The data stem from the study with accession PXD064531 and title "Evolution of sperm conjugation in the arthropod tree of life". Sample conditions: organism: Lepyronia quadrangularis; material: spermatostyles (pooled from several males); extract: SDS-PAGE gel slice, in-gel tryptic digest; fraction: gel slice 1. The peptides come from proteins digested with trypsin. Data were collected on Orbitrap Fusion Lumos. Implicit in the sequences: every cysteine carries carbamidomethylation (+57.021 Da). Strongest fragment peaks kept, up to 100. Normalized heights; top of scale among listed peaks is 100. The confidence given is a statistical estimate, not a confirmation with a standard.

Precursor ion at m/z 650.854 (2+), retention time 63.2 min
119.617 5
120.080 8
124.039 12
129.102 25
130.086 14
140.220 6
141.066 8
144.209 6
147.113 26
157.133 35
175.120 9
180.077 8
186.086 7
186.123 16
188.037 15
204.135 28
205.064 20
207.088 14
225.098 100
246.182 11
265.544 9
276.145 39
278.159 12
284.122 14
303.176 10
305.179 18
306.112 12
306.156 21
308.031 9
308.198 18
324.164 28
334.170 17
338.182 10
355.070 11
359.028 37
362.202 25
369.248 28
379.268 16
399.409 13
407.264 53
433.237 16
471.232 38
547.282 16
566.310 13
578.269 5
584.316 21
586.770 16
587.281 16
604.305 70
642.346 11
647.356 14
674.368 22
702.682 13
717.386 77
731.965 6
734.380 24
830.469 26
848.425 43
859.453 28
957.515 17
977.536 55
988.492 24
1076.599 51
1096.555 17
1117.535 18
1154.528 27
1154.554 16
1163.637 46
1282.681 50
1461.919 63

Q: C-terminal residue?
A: K, lysine.

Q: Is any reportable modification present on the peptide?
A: No, none.

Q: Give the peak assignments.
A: 147.113 (y1 +K) | 204.135 (y2 +G) | 305.179 (y3 +T) | 362.202 (y4 +G) | 433.237 (y5 +A) | 547.282 (y6 +N) | 604.305 (y7 +G) | 717.386 (y8 +I) | 830.469 (y9 +I) | 977.536 (y10 +F) | 1076.599 (y11 +V) | 1163.637 (y12 +S) | 225.098 (b2 +HS) | 324.164 (b3 +V) | 471.232 (b4 +F) | 584.316 (b5 +I) | 129.102 (y1-H2O) | 130.086 (y1-NH3) | 186.123 (y2-H2O) | 587.281 (y7-NH3) | 207.088 (b2-H2O) | 306.156 (b3-H2O) | 566.310 (b5-H2O) | 642.346 (precursor-NH3²⁺) | 186.086 (internal NA) | 120.080 (immonium F)

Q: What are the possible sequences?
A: HSVFIIGNAGTGK (99%)
Likely co-fragmented peptide: GM[Oxidation]TFNSGGLCIK, 2+, precursor 650.80. Ions: 205.064 (b2) | 306.112 (b3) | 647.356 (y6) | 734.380 (y7) | 848.425 (y8)